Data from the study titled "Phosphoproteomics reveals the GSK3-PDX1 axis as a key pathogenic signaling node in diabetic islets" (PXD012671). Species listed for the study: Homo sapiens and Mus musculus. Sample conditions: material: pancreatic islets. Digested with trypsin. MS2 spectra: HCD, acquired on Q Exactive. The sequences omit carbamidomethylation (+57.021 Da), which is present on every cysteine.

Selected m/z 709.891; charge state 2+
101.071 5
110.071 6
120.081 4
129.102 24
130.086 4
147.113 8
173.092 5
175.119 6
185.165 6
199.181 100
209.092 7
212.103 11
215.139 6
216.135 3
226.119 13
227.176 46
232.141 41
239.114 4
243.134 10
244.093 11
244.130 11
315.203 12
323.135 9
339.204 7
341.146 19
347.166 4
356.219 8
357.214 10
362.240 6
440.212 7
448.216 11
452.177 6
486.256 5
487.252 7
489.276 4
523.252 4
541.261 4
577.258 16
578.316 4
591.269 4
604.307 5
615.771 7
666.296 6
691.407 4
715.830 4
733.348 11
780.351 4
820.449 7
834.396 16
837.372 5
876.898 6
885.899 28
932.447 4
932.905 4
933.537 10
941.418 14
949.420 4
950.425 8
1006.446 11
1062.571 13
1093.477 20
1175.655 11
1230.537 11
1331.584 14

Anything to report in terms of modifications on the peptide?
No, none.

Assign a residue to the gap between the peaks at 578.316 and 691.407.
Observed difference: 113.091. Matching residue: leucine or isoleucine (L/I). Residue mass: 113.084.

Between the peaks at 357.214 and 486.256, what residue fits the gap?
Between the peaks lies a gap of 129.042, matching glutamate (E), for which the residue mass is 129.043.

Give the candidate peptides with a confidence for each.
DKLELEITDSKK - 99%

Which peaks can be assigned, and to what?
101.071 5 ?
110.071 6 ?
120.081 4 ?
129.102 24 y(1)-H2O
130.086 4 y(1)-NH3
147.113 8 y(1)
173.092 5 ?
175.119 6 ?
185.165 6 ?
199.181 100 ?
209.092 7 ?
212.103 11 ?
215.139 6 ?
216.135 3 a(2)
226.119 13 b(2)-H2O
227.176 46 ?
232.141 41 ?
239.114 4 ?
243.134 10 ?
244.093 11 ?
244.130 11 b(2)
315.203 12 ?
323.135 9 ?
339.204 7 b(3)-H2O
341.146 19 ?
347.166 4 ?
356.219 8 ?
357.214 10 b(3)
362.240 6 y(3)
440.212 7 ?
448.216 11 ?
452.177 6 ?
486.256 5 b(4)
487.252 7 ?
489.276 4 ?
523.252 4 ?
541.261 4 ?
577.258 16 ?
578.316 4 y(5)
591.269 4 ?
604.307 5 ?
615.771 7 ?
666.296 6 ?
691.407 4 y(6)
715.830 4 ?
733.348 11 ?
780.351 4 ?
820.449 7 y(7)
834.396 16 ?
837.372 5 ?
876.898 6 ?
885.899 28 ?
932.447 4 ?
932.905 4 ?
933.537 10 y(8)
941.418 14 ?
949.420 4 ?
950.425 8 ?
1006.446 11 ?
1062.571 13 y(9)
1093.477 20 ?
1175.655 11 y(10)
1230.537 11 ?
1331.584 14 ?
Another precursor seems to contribute: IIEPNEVTHSGDTGVETDGR, charge 3, m/z 709.34; its peaks: 175.119 y(1) | 227.176 b(2) | 232.141 y(2) | 347.166 y(3) | 356.219 b(3) | 448.216 y(4) | 577.258 y(5) | 733.348 y(7) | 834.396 y(8) | 949.420 y(9) | 1006.446 y(10) | 1093.477 y(11) | 1230.537 y(12) | 1331.584 y(13)